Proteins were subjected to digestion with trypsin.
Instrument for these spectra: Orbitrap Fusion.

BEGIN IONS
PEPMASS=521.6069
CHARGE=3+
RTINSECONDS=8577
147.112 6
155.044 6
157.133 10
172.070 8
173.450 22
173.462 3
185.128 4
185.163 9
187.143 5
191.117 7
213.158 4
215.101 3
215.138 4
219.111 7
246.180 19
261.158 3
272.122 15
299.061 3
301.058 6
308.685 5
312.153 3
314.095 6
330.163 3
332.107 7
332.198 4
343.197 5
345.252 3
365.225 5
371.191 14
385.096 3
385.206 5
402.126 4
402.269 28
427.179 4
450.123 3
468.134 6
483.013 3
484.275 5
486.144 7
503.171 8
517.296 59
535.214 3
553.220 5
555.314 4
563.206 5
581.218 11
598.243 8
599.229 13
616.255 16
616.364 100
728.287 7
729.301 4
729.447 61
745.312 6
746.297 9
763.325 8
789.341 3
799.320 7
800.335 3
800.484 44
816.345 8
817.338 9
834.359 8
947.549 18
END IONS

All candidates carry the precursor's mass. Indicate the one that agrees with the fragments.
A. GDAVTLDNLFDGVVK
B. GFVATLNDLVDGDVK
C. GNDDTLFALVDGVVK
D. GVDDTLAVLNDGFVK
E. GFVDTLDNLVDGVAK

Choice C (GNDDTLFALVDGVVK). Matched b and y ions stand at 5 for A, 2 for B, 17 for C, 3 for D and 1 for E.

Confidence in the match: 0.99
Peak identities: 147.112 [y1], 246.180 [y2], 345.252 [y3], 402.269 [y4], 517.296 [y5], 616.364 [y6], 308.685 [y6^2+], 729.447 [y7], 365.225 [y7^2+], 800.484 [y8], 947.549 [y9], 172.070 [b2], 402.126 [b4], 503.171 [b5], 616.255 [b6], 763.325 [b7], 834.359 [b8], 155.044 [b2-17], 385.096 [b4-17], 486.144 [b5-17], 598.243 [b6-18], 599.229 [b6-17], 745.312 [b7-18], 746.297 [b7-17], 816.345 [b8-18], 817.338 [b8-17], 157.133 [internal AL-28], 185.128 [internal AL], 185.163 [internal LV-28], 187.143 [internal TL-28], 191.117 [internal FA-28], 213.158 [internal LV], 215.101 [internal VD], 215.138 [internal TL], 219.111 [internal FA], 261.158 [internal LF], 272.122 [internal VDG], 312.153 [internal DTL-18], 314.095 [internal DDT-18], 330.163 [internal DTL], 332.107 [internal DDT], 332.198 [internal LFA], 371.191 [internal VDGV], 385.206 [internal LVDG]